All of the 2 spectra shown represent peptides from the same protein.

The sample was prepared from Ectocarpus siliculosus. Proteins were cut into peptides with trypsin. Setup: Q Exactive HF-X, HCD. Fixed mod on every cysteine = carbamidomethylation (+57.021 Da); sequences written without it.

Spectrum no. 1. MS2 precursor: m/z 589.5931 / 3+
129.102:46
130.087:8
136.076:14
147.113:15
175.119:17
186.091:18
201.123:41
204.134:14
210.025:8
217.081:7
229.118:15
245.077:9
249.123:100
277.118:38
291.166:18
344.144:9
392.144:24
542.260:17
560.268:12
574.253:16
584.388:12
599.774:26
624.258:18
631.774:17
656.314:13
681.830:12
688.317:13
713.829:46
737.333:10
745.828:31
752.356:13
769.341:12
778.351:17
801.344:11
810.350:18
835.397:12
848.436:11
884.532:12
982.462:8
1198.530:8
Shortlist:
1. FEDIDTFM[+15.9949]KGM[+15.9949]ESGK (99%)
Assignments:
y1-H2O: 129.102
y1-NH3: 130.087
y1: 147.113
internal DI-CO: 201.123
y2: 204.134
internal DT: 217.081
internal DI: 229.118
internal ED: 245.077
a2: 249.123
b2: 277.118
y3: 291.166
internal DID: 344.144
b3: 392.144
y10-CH4SO²⁺: 542.260
y6-CH4SO: 560.268
y10²⁺: 574.253
y11-CH4SO²⁺: 599.774
y11²⁺: 631.774
y12-CH4SO²⁺: 656.314
y12²⁺: 688.317
y13-CH4SO²⁺: 713.829
y13²⁺: 745.828
y7: 752.356
y14-CH4SO²⁺: 778.351
y14-H2O²⁺: 801.344
y14²⁺: 810.350
y8-CH4SO: 835.397
y9-CH4SO: 982.462

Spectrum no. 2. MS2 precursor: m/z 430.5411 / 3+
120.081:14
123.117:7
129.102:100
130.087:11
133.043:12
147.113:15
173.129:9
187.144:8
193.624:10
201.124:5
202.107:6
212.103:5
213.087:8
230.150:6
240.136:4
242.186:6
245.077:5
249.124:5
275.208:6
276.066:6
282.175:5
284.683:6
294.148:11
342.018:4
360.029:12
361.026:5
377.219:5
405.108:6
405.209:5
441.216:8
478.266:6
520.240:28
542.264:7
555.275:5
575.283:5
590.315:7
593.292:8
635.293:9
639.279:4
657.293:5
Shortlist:
1. KFEDIDTFM[+15.9949]K (99%)
Assignments:
immonium F: 120.081
y1-H2O: 129.102
y1-NH3: 130.087
y1: 147.113
y2-CH4SO: 230.150
y2: 294.148
a3: 377.219
b3: 405.209
y3: 441.216
y4-CH4SO: 478.266
b4: 520.240
y4: 542.264
y5-CH4SO: 593.292
y5-H2O: 639.279
y5: 657.293

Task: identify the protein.
Uncharacterized protein (Esi_0003_0221, D7FW46).

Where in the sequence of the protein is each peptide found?
KFEDIDTFMK (72-81), FEDIDTFMKGMESGK (73-87).

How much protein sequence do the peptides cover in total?
14% coverage, from 16 of 114 residues.